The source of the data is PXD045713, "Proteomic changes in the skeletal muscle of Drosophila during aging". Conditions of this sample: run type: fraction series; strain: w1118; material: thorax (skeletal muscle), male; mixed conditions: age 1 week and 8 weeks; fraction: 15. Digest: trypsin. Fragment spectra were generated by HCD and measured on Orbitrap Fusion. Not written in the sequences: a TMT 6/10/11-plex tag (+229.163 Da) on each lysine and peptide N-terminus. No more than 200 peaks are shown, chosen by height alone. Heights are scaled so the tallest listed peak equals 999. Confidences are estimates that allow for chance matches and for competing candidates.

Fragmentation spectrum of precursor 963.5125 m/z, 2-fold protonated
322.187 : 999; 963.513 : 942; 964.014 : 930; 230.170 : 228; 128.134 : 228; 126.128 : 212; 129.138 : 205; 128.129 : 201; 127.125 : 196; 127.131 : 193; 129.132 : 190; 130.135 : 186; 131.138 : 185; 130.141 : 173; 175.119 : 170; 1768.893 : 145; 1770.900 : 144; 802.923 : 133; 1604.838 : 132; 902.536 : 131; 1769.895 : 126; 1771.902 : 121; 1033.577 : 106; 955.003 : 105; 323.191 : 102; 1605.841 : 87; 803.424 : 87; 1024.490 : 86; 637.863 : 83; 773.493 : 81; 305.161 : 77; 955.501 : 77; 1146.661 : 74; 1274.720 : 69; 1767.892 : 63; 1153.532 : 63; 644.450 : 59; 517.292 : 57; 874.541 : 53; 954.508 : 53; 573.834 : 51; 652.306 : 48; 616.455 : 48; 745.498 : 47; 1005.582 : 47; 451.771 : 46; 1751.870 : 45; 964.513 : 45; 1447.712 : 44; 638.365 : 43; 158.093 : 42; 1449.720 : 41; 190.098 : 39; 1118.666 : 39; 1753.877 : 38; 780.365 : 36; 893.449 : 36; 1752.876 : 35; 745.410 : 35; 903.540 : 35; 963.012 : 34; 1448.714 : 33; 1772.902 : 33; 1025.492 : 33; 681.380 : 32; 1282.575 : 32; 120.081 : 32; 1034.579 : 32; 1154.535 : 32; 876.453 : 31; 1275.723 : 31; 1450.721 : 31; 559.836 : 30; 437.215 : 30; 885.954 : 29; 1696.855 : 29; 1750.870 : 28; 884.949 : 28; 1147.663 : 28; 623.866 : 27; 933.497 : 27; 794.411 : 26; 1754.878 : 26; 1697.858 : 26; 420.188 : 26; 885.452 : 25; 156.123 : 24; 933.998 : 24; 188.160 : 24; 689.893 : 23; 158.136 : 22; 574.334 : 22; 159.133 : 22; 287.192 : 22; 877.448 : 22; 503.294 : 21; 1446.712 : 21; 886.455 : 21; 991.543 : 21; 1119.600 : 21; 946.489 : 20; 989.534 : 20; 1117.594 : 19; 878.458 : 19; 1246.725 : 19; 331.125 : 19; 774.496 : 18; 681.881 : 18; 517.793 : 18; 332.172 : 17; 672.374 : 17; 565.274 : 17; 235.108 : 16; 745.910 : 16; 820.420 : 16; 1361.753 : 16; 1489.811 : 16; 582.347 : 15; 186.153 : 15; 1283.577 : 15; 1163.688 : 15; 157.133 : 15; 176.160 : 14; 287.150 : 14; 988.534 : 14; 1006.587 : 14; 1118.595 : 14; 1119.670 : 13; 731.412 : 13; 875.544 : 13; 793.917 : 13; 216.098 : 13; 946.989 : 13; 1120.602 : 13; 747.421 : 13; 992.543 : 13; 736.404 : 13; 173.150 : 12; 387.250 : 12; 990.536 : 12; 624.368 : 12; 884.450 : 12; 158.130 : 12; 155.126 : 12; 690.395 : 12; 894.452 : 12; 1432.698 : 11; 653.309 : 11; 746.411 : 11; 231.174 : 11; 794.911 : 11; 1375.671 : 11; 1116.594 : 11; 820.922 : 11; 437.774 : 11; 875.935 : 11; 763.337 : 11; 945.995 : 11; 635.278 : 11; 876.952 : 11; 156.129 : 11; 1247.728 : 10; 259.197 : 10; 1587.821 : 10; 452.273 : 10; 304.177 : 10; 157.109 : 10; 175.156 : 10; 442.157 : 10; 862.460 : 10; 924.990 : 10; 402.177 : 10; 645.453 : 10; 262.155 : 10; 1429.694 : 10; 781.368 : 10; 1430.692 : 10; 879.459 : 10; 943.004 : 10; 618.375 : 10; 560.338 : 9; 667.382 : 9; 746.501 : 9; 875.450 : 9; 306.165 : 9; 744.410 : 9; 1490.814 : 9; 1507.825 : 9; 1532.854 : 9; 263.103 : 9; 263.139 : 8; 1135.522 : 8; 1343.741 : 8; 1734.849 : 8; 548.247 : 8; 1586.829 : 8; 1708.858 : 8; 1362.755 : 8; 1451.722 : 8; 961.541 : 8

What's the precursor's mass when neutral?
It comes to 1925.010 Da, via (m/z − 1.00728) × 2.

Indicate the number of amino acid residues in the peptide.
12 residues in total.

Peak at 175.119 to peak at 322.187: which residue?
Measured gap 147.068 versus residue mass 147.068: a match to phenylalanine (F).

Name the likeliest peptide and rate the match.
GKEEMLQSQDFR 0.99

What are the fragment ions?
322.187 y2, 963.513 precursor^2, 964.014 precursor^2+i, 230.170 whole tag, 128.134 tag reporter, 126.128 tag reporter, 129.138 tag reporter, 128.129 tag reporter, 127.125 tag reporter, 127.131 tag reporter, 129.132 tag reporter, 130.135 tag reporter, 131.138 tag reporter, 130.141 tag reporter, 175.119 y1, 802.923 b10^2, 1604.838 b10, 902.536 b4, 1033.577 b5, 955.003 precursor-17^2, 323.191 y2+i, 1605.841 b10+i, 803.424 b10^2+i, 1024.490 y8, 637.863 b7^2, 773.493 b3, 305.161 y2-17, 955.501 precursor-17^2+i, 1146.661 b6, 1274.720 b7, 1153.532 y9, 644.450 b2, 874.541 a4, 954.508 precursor-18^2, 573.834 b6^2, 652.306 y5, 616.455 a2, 745.498 a3, 1005.582 a5, 964.513 precursor^2+2i, 638.365 b7^2+i, 158.093 y1-17, 1118.666 a6, 780.365 y6, 893.449 y7, 745.410 b9^2, 903.540 b4+i, 1025.492 y8+i, 681.380 b8^2, 1282.575 y10, 120.081 imm. F, 1034.579 b5+i, 1154.535 y9+i, 876.453 b11^2, 1275.723 b7+i, 437.215 y3, 1147.663 b6+i, 794.411 b10-17^2, 420.188 y3-17, 574.334 b6^2+i, 287.192 b1, 877.448 b11^2+2i, 1246.725 a7, 331.125 int SQD, 774.496 b3+i, 681.881 b8^2+i, 672.374 b8-18^2, 565.274 y4, 235.108 int DF-28, 745.910 b9^2+i, 820.420 y11^2, 1361.753 b8, 1489.811 b9, 1283.577 y10+i, 1006.587 a5+i, 1119.670 a6+i, 875.544 a4+i, 793.917 b10-18^2, 216.098 int QS, 736.404 b9-18^2, 894.452 y7+i, 653.309 y5+i, 746.411 b9^2+2i, 231.174 whole tag+i, 794.911 b10-17^2+i, 820.922 y11^2+i, 763.337 y6-17, 635.278 y5-17, 876.952 b11^2+i, 1247.728 a7+i, 259.197 a1, 1587.821 b10-17, 304.177 y2-18, 157.109 y1-18, 645.453 b2+i, 781.368 y6+i, 746.501 a3+i, 306.165 y2-17+i, 1490.814 b9+i, 263.103 int DF, 1135.522 y9-18, 1343.741 b8-18, 548.247 y4-17, 1586.829 b10-18, 1362.755 b8+i

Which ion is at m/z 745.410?
The ion b9^2 accounts for m/z 745.410: the first 9 residues (GKEEMLQSQ), charge 2+.

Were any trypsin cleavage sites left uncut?
Missed cleavages: 1; C-terminal to K2.